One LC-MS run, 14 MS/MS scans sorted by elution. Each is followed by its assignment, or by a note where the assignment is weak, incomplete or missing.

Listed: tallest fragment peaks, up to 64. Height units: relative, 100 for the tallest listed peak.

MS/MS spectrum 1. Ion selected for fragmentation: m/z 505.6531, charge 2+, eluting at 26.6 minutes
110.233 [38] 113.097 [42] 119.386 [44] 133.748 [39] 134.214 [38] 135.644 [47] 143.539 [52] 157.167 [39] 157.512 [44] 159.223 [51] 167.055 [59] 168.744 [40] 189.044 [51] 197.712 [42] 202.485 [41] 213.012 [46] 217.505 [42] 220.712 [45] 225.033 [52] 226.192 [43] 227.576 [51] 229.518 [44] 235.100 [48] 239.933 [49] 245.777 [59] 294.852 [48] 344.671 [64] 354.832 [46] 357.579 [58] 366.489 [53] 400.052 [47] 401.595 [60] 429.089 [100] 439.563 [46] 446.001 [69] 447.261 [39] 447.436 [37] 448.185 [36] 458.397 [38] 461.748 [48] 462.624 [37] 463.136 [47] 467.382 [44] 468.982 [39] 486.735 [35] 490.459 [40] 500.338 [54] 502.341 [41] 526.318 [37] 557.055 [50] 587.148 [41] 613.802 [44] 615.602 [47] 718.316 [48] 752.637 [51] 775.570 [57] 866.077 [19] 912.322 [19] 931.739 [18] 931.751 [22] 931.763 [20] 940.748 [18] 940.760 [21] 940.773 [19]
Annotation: none made
Candidate sequences: no confident match

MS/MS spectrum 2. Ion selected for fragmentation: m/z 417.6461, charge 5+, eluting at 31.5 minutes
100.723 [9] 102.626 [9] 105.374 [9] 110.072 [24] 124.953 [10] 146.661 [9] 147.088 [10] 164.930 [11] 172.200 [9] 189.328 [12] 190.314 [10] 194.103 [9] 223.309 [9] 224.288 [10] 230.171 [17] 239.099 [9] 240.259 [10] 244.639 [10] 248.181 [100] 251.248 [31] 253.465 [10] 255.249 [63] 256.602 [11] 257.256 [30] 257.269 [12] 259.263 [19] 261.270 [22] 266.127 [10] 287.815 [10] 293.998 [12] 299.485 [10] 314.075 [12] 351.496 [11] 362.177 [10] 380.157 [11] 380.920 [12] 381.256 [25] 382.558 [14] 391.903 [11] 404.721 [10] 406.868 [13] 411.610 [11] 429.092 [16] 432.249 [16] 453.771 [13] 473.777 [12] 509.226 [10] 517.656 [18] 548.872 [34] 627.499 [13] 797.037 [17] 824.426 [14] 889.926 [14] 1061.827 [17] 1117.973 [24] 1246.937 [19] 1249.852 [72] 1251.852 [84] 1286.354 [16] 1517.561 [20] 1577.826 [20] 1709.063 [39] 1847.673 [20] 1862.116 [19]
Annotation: none made
Candidate sequences: no reliable match

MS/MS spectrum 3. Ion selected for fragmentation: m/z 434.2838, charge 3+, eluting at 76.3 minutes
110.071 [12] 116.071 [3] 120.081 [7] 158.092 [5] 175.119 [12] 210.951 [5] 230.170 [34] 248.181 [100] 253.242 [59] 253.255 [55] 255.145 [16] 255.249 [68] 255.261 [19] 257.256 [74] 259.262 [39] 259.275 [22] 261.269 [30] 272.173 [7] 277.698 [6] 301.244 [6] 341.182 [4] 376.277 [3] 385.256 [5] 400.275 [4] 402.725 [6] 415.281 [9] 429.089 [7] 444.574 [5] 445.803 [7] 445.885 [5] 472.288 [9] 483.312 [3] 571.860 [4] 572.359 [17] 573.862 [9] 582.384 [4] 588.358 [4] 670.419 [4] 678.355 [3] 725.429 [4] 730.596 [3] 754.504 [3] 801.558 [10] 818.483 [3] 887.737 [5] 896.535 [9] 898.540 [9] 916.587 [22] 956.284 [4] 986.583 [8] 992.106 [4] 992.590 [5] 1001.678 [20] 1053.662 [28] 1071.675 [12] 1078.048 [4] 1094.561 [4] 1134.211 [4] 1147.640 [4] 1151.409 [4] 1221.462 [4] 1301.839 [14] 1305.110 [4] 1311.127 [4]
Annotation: 230.17 [tag ion] | 916.59 [b4] | 255.15 [y2-NH3] | 175.12 [y1] | 801.56 [a3] | 415.28 [b3²⁺] | 472.29 [y4] | 272.17 [y2] | 158.09 [y1-NH3] | 385.26 [y3]
Candidate sequences:
1. (tmt)-LK(tmt)ESIPR [65%]

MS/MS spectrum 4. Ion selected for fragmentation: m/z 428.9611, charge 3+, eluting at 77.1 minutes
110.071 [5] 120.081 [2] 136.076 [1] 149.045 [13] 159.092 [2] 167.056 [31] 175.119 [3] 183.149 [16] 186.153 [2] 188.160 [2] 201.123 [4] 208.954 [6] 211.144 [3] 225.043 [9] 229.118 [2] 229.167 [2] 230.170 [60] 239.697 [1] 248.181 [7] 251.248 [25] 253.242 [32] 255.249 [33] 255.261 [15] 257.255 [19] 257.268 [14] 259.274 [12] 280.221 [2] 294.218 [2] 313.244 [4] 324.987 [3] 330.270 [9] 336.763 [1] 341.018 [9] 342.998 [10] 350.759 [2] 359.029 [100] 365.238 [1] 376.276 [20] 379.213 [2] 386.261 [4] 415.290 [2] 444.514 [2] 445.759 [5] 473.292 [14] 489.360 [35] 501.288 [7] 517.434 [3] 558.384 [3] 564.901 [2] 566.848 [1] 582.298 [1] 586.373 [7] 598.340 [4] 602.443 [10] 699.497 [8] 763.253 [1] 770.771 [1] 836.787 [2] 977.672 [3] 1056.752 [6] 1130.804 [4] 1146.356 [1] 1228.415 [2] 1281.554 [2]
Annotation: 230.17 [tag ion] | 489.36 [y2] | 376.28 [y1] | 473.29 [b3] | 602.44 [y3] | 699.50 [y4] | 586.37 [b4] | 558.38 [a4]
Candidate sequences:
1. (tmt)-VSGLPLLK(tmt) [80%]

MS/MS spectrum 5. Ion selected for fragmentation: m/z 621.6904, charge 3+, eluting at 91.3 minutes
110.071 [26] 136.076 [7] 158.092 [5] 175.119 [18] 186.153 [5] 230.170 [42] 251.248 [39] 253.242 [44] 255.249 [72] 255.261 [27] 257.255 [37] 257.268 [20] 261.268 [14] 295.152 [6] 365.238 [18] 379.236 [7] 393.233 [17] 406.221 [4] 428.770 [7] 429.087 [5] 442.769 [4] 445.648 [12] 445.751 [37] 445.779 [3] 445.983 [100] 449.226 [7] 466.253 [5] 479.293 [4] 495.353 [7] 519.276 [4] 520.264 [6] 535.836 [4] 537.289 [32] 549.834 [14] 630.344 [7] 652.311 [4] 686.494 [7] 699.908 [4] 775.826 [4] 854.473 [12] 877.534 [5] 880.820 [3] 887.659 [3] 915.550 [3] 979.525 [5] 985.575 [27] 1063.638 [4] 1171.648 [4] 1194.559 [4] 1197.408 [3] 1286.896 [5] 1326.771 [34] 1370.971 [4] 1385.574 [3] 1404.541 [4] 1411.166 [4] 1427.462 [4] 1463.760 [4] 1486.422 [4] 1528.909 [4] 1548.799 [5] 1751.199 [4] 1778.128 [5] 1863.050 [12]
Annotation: 230.17 [tag ion] | 110.07 [immonium H] | 175.12 [y1] | 365.24 [a1] | 393.23 [b1] | 1863.05 [precursor] | 136.08 [immonium Y] | 158.09 [y1-NH3] | 1528.91 [b12]
Candidate sequences:
1. (tmt)-YAHALVFGILLTC(cam)R [25%]
2. (tmt)-MSSRVLLRQQLM(ox)R [10%]

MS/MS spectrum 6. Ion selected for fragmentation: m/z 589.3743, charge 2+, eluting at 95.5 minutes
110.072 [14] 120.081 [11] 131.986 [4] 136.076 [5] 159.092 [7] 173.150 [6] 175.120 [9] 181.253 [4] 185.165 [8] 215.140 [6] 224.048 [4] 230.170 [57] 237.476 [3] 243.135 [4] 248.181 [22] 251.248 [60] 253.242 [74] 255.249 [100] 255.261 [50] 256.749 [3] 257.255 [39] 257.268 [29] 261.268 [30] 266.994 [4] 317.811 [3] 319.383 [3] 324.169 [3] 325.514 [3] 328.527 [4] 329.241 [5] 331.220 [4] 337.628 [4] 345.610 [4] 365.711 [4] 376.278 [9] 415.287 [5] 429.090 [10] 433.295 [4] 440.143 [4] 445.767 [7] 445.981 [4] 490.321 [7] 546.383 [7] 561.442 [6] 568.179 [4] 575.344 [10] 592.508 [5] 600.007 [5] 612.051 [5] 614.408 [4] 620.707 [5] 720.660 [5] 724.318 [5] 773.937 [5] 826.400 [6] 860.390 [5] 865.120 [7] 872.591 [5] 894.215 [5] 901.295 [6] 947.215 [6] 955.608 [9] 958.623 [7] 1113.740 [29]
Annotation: 230.17 [tag ion] | 575.34 [b3] | 376.28 [y1] | 490.32 [y3] | 415.29 [y2-H2O] | 433.30 [y2] | 331.22 [b1]
Candidate sequences:
1. (tmt)-TIMIGGK(tmt) [50%]

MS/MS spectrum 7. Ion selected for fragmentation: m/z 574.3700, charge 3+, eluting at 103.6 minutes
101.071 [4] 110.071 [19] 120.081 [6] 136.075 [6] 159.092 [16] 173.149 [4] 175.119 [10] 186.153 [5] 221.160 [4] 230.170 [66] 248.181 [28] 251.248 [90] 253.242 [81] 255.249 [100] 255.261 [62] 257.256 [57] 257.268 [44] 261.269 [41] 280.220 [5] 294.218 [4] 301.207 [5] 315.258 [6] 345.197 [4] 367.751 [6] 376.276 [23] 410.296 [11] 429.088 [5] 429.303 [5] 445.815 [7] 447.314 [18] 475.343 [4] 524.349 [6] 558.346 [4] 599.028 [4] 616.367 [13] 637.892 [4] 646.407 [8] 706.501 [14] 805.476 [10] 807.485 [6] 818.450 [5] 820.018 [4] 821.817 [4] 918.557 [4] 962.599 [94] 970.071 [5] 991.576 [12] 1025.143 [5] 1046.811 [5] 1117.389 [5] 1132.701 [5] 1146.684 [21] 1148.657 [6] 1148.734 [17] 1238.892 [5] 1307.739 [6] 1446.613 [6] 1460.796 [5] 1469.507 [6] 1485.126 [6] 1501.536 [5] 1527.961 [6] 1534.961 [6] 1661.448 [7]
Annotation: 962.60 [b4] | 230.17 [tag ion] | 376.28 [y1] | 447.31 [y2] | 706.50 [a2] | 646.41 [y4] | 120.08 [immonium F] | 367.75 [b2²⁺] | 429.30 [y2-H2O] | 637.89 [b7²⁺] | 558.35 [y3-NH3] | 101.07 [immonium Q] | 294.22 [b1²⁺]
Candidate sequences:
1. (tmt)-K(tmt)FIDIAQAK(tmt) [80%]

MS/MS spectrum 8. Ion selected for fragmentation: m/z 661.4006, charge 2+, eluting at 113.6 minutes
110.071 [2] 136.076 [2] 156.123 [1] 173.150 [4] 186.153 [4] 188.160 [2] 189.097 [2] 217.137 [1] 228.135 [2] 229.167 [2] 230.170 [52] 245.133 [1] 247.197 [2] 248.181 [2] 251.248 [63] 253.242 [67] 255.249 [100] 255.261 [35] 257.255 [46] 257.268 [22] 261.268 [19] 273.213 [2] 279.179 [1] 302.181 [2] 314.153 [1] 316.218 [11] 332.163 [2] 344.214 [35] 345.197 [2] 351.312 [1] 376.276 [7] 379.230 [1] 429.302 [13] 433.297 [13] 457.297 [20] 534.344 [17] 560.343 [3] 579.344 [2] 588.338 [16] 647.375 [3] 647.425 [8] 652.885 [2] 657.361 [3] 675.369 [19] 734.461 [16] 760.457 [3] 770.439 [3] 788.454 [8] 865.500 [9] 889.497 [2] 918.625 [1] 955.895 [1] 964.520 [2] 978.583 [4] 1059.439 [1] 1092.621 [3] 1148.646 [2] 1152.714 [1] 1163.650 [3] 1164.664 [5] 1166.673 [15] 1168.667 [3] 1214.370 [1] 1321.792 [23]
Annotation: 230.17 [tag ion] | 1321.79 [precursor] | 457.30 [b2] | 534.34 [y3] | 734.46 [y5] | 588.34 [b3] | 429.30 [a2] | 433.30 [y2] | 865.50 [y6] | 788.45 [b5] | 376.28 [y1] | 560.34 [a3] | 760.46 [a5] | 770.44 [b5-H2O] | 889.50 [b6] | 652.89 [precursor-NH3²⁺]
Candidate sequences:
1. (tmt)-QVMTVTGK(tmt) [25%]

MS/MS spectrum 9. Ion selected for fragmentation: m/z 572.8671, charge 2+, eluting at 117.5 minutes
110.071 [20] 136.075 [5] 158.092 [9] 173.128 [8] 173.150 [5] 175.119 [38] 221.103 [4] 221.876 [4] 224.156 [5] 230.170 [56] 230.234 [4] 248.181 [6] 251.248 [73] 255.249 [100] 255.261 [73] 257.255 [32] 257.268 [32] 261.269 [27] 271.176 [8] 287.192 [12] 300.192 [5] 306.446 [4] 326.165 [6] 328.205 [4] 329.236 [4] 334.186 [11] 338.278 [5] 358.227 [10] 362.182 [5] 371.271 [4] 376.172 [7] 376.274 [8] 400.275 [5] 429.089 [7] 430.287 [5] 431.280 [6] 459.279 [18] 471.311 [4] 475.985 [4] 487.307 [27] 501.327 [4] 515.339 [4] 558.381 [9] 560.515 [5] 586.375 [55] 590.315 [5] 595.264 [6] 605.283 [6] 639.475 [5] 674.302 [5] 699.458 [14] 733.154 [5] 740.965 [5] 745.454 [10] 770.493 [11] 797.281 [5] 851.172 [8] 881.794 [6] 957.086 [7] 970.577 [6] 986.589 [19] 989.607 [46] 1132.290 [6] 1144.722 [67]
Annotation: 1144.72 [precursor] | 230.17 [tag ion] | 586.38 [b4] | 175.12 [y1] | 487.31 [b3] | 699.46 [b5] | 287.19 [b1] | 770.49 [b6] | 745.45 [y7] | 158.09 [y1-NH3] | 558.38 [a4] | 271.18 [y2-NH3] | 400.28 [b2]
Candidate sequences:
1. (tmt)-GLSVIASLR [90%]
Theoretical neutral mass: 1143.7178 Da
Intensity explained: 32%

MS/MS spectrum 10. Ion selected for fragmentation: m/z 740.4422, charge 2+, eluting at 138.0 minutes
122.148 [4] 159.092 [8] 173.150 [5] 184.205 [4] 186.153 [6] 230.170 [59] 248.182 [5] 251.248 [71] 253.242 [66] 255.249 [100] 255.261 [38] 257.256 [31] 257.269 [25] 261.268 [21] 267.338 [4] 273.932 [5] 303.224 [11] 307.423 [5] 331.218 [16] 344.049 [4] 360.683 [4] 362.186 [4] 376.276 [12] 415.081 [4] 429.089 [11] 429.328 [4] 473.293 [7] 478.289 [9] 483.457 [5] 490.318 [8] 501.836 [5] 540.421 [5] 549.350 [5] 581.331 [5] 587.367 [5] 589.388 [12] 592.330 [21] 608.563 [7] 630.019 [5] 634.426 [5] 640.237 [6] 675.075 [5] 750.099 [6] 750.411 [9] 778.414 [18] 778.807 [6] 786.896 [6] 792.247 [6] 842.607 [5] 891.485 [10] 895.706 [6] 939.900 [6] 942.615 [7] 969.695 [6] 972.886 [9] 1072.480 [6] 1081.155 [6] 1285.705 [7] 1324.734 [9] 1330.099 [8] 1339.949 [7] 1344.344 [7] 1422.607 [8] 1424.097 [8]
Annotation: 230.17 [tag ion] | 592.33 [b3] | 778.41 [b4] | 331.22 [b1] | 589.39 [y3] | 376.28 [y1] | 303.22 [a1] | 891.49 [b5] | 750.41 [a4] | 478.29 [b2] | 490.32 [y2] | 159.09 [immonium W] | 473.29 [y2-NH3]
Candidate sequences:
1. (tmt)-TFNWLVNK(tmt) [95%]
Theoretical neutral mass: 1478.8651 Da
Intensity explained: 25%

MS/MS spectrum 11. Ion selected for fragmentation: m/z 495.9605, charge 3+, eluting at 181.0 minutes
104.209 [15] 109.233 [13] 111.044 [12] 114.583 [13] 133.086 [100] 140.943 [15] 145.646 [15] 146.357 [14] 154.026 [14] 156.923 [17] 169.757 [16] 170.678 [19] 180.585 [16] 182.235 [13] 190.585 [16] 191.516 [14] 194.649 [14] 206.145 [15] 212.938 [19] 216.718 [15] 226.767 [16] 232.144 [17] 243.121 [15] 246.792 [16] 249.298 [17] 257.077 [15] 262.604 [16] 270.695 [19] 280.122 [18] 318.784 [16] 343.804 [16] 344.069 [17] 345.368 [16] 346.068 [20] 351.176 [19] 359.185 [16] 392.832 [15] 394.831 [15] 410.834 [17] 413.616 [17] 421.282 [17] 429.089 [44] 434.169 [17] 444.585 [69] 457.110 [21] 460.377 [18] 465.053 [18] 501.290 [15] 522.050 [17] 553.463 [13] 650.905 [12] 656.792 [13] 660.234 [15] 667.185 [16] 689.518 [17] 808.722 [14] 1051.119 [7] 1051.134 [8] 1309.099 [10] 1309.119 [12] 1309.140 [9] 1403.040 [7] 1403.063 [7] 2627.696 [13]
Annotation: none made
Candidate sequences: no reliable match

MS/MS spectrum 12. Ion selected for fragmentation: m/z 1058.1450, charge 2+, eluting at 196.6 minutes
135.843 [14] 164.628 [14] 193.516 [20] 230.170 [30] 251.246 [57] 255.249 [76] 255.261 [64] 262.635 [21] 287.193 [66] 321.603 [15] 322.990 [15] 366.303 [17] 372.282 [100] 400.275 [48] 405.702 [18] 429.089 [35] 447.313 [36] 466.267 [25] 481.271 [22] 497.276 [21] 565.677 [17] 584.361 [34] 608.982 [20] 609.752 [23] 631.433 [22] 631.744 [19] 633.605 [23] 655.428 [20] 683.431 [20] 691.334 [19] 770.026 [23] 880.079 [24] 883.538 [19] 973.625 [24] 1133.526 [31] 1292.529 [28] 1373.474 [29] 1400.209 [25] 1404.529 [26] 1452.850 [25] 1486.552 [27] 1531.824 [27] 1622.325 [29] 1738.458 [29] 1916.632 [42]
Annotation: 372.28 [a2] | 287.19 [b1] | 400.28 [b2] | 447.31 [y2] | 584.36 [b4] | 230.17 [tag ion] | 631.43 [y4] | 683.43 [b5] | 883.54 [b7]
Candidate sequences:
1. (tmt)-GIPSVLSPDLLYALAK(tmt) [80%]

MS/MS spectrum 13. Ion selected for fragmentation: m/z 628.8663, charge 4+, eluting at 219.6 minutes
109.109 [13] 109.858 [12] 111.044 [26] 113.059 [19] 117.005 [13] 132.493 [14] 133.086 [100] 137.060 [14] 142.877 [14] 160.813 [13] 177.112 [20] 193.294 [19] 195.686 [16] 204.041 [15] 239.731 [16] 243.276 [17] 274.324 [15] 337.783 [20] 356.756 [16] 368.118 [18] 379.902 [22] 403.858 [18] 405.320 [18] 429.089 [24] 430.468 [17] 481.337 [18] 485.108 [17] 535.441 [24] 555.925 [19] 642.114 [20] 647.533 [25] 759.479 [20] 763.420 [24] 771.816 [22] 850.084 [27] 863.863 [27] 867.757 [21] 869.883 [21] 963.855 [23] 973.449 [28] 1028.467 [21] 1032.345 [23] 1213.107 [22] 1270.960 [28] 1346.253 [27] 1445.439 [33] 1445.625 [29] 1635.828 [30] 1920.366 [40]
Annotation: none made
Candidate sequences: not identified

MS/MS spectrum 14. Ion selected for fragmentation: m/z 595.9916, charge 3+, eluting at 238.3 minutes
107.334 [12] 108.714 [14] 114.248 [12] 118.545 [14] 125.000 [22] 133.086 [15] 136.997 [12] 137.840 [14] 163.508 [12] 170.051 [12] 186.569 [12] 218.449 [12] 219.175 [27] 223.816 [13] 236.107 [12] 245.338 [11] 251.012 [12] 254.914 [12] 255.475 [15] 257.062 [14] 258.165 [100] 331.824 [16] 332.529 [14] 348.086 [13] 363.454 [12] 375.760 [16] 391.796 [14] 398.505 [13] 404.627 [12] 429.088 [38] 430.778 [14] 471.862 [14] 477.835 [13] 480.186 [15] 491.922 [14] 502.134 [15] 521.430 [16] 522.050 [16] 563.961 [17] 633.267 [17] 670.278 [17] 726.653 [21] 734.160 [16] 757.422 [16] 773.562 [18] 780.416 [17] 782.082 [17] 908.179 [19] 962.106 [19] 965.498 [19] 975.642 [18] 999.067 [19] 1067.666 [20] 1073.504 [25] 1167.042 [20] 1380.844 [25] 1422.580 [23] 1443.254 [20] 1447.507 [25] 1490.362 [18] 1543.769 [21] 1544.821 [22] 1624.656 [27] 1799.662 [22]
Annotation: none made
Candidate sequences: no peptide assigned

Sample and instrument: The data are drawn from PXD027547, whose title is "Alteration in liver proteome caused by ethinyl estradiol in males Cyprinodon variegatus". Source species: Cyprinodon variegatus. The sample: run type: fraction series; material: liver; sex: male; TMT mix: 5 ethinyl estradiol 100 ng/L pools and 5 solvent control (DMSO) pools; time: 7 days exposure. Digestion of the proteins employed trypsin. Instrument for these spectra: LTQ Orbitrap Elite.